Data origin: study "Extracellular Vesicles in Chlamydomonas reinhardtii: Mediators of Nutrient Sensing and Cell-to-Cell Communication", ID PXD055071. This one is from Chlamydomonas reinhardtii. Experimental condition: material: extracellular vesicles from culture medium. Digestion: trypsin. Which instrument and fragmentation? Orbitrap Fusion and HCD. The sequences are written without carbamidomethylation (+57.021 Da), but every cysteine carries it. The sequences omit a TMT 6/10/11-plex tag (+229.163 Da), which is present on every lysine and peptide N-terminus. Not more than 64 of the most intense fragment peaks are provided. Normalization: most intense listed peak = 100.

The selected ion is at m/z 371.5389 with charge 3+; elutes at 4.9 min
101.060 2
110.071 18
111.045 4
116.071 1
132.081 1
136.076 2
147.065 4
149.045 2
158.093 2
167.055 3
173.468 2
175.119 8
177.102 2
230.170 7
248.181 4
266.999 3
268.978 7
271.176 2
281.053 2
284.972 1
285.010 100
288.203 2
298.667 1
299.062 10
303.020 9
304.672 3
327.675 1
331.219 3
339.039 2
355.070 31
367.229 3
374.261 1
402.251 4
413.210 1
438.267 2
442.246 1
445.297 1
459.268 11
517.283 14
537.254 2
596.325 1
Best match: TADHGNLR
Est. probability: 99%
Not ruled out: nothing close
Formula: C43[13C]4H78N15[15N]O15
Calculated monoisotopic mass: 1111.5937 Da
Precursor error: +1.0 ppm
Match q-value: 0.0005
Order taken from the database: A2-D3, G5-N6
Labelled peaks:
101.060 2 ?
110.071 18 imm H
111.045 4 ?
116.071 1 ?
132.081 1 ?
136.076 2 ?
147.065 4 ?
149.045 2 ?
158.093 2 y1-NH3
167.055 3 ?
173.468 2 ?
175.119 8 y1
177.102 2 ?
230.170 7 tag ion
248.181 4 ?
266.999 3 ?
268.978 7 ?
271.176 2 y2-NH3
281.053 2 ?
284.972 1 ?
285.010 100 ?
288.203 2 y2
298.667 1 y5++
299.062 10 ?
303.020 9 ?
304.672 3 ?
327.675 1 b4++
331.219 3 b1
339.039 2 ?
355.070 31 ?
367.229 3 ?
374.261 1 a2
402.251 4 ?
413.210 1 b6++
438.267 2 ?
442.246 1 y4-NH3
445.297 1 ?
459.268 11 y4
517.283 14 b3
537.254 2 ?
596.325 1 y5